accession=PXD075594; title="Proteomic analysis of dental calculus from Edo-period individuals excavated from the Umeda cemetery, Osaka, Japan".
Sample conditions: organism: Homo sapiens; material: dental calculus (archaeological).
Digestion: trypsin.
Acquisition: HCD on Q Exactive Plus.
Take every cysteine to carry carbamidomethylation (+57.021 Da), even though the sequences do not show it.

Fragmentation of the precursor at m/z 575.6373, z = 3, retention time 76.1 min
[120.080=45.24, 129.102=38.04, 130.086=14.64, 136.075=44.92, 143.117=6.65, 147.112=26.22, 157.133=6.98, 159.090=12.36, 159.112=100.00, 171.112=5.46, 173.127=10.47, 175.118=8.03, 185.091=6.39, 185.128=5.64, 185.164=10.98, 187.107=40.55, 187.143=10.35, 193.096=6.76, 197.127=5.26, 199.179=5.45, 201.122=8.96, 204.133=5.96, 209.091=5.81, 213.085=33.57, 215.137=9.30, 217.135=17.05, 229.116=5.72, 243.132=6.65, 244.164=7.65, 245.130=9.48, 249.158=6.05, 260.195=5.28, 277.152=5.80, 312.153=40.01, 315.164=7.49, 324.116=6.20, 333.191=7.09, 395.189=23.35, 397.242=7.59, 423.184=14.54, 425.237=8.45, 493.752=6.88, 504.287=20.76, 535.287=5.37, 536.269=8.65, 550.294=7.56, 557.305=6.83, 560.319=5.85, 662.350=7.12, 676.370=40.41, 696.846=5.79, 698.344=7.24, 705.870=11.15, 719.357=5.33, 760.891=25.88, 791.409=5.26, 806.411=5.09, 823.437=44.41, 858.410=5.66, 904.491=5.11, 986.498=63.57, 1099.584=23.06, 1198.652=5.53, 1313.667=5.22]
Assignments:
m/z 147.11: y1
m/z 204.13: y2
m/z 504.29: y5
m/z 676.37: y7
m/z 823.44: y8
m/z 986.50: y9
m/z 493.75: y9^2
m/z 1099.58: y10
m/z 550.29: y10^2
m/z 1198.65: y11
m/z 1313.67: y12
m/z 705.87: y13^2
m/z 187.11: b2
m/z 315.16: b3
m/z 129.10: y1-H2O
m/z 130.09: y1-NH3
m/z 806.41: y8-NH3
m/z 760.89: y14-H2O^2
m/z 395.19: b4-NH3
m/z 159.11: a2
m/z 185.09: PD-CO internal
m/z 213.09: PD internal
m/z 249.16: IY-CO internal
m/z 277.15: IY internal
m/z 312.15: PDV internal
m/z 425.24: PDVI internal
m/z 120.08: Imm-F
m/z 136.08: Imm-Y
Interpretation: SVQPDVIYFTAGSRGK
Est. probability: 99%
Not ruled out: -
Theoretical neutral mass: 1723.8893 Da; Mass error: +0.4 ppm; Explained intensity: 72%; Precursor neutral mass: 1723.890 Da; Order taken from the database: S1-V2, T10-A11, G12-R14